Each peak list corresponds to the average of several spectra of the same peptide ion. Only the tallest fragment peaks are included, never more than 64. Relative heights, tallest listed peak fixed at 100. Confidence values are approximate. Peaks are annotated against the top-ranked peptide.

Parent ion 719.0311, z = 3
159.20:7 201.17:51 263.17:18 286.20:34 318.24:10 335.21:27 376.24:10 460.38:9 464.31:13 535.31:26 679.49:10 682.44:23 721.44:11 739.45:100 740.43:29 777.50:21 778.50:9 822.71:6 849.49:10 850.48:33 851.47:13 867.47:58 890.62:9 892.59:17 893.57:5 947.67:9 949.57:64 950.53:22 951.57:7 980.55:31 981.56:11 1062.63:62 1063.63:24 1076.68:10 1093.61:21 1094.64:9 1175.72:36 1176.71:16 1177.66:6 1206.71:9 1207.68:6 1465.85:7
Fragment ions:
335.21 → y2
464.31 → y3
535.31 → y4
682.44 → y5
739.45 → y6
867.47 → y7
980.55 → y8
1093.61 → y9
1206.71 → y10
1465.85 → y12
286.20 → b3
850.48 → b8
949.57 → b9
1062.63 → b10
1175.72 → b11
318.24 → y2-NH3
159.20 → y2-H2O²⁺
721.44 → y6-H2O
849.49 → y7-H2O
201.17 → a2
740.43 → y6 iso1
851.47 → b8 iso1
950.53 → b9 iso1
981.56 → y8 iso1
1063.63 → b10 iso1
1094.64 → y9 iso1
1176.71 → b11 iso1
1207.68 → y10 iso1
Best hit: DIGLPGHC[+57.0215]VILLQGFAEC[+57.0215]R (prob. 0.99)
Mods: carbamidomethylation on C8 and carbamidomethylation on C18
Intensity explained: 84%
Bond coverage: 12 of 18
Order taken from the database: D1-G3, L4-H7, C18-R19

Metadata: The biological material was derived from Zea mays. Ion dissociation was performed by HCD. Fragment tolerance: 0.5 m/z.